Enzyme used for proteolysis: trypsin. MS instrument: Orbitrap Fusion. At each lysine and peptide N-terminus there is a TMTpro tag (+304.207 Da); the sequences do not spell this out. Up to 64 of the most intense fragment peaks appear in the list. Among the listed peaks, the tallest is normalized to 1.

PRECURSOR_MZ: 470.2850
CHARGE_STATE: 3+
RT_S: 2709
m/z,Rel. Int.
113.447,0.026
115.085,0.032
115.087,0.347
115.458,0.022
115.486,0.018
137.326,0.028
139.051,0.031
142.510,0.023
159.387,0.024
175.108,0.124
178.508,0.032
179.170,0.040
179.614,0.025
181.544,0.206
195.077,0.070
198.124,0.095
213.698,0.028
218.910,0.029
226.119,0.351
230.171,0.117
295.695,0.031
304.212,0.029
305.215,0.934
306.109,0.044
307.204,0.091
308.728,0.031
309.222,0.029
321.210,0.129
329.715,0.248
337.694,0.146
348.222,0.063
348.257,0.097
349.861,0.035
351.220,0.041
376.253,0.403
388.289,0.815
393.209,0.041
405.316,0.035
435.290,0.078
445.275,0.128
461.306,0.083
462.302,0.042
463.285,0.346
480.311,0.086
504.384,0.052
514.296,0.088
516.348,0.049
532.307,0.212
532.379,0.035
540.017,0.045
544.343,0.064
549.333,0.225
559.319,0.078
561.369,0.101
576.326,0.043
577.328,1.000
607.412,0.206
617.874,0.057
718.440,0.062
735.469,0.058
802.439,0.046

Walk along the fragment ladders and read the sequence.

With a charge of 3+, the precursor at m/z 470.2850 amounts to 1407.833 Da as a neutral molecule.

y series, reading in from the C-terminus, initial value water plus a proton (19.018):
y ion 175.108: +156.090 = maybe R, or G + V; order not shown
y ion 607.412: +432.304 = K(+304.21)
y ion 735.469: +128.057 = Q
Between the last y ion and the whole peptide (MH+): 673.37 = a gap (residues unknown)

The b ions, taken from the N-terminus, build up from a proton (1.007):
b1 376.253: +375.246 = A with the terminal +304.21
b2 463.285: +87.032 = S
b3 577.328: +114.043 = N
b5 802.439: +225.111 = maybe P + Q; order not shown
Last b -> MH+ - H2O (whole peptide): 588.39 = maybe K(+304.21) + R; order not shown

The complement of y 735.469 lies 97.05 from b 577.328: P

So far the sequence reads ASNPQK<156.090>, with masses in place of the unread parts.

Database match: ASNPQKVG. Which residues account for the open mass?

- VG: calculated 156.090, observed 156.090
Its calculated mass is 1407.833 Da, and the precursor gives 1407.833.

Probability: 99%
Ion assignments:
175.108	y2
607.412	y3
304.212	y3++
735.469	y4
376.253	b1
463.285	b2
577.328	b3
802.439	b5
617.874	b6++
295.695	y3-NH3++
718.440	y4-NH3
445.275	b2-H2O
559.319	b3-H2O
348.257	a1
435.290	a2
549.333	a3
305.215	whole tag